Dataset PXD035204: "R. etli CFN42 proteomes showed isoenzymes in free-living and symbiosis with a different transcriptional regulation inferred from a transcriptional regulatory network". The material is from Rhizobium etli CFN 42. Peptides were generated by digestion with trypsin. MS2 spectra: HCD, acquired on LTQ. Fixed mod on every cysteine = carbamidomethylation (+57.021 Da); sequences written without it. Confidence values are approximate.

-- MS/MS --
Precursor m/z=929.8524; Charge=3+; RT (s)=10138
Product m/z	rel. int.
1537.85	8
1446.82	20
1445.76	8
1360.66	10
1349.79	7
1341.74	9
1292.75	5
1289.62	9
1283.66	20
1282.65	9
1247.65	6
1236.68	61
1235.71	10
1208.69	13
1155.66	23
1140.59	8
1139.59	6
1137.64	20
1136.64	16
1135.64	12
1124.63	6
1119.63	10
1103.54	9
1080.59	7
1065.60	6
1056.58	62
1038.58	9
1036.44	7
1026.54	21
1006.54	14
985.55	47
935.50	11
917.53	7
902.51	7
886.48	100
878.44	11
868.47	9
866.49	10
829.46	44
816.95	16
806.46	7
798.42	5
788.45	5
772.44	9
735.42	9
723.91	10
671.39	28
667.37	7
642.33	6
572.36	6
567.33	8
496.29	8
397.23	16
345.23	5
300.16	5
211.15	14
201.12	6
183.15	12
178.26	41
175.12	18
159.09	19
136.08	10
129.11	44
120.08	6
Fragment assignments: 175.12: y1 +R, 671.39: y6, 772.44: y7 +T, 829.46: y8 +G, 886.48: y9 +G, 985.55: y10 +V, 1056.58: y11 +A, 1155.66: y12 +V, 1341.74: y13 +W, 1026.54: b9, 1236.68: b11 +PL, 667.37: b12^2 +P, 1446.82: b13 +L, 723.91: b13^2, 816.95: b14^2 +W, 866.49: b15^2 +V, 868.47: y9-18, 1038.58: y11-18, 1137.64: y12-18, 1208.69: a11, 183.15: internal PL-28, 201.12: internal SL, 211.15: internal PL, 397.23: internal PLW, 496.29: internal PLWV, 567.33: internal PLWVA, 136.08: immonium Y, 159.09: immonium W
Candidates:
1. GVYPRPLQDPLPLWVAVGGTPQSLAR, 0.90
Molecular formula: C129H203N35O34 | Calculated mass: 2786.5232 Da | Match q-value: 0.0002 | Protein's organism: Rhizobium etli | Observed mass: 2786.535 Da | Stretches of unproven order: G1-D9, P10-L11, P21-A25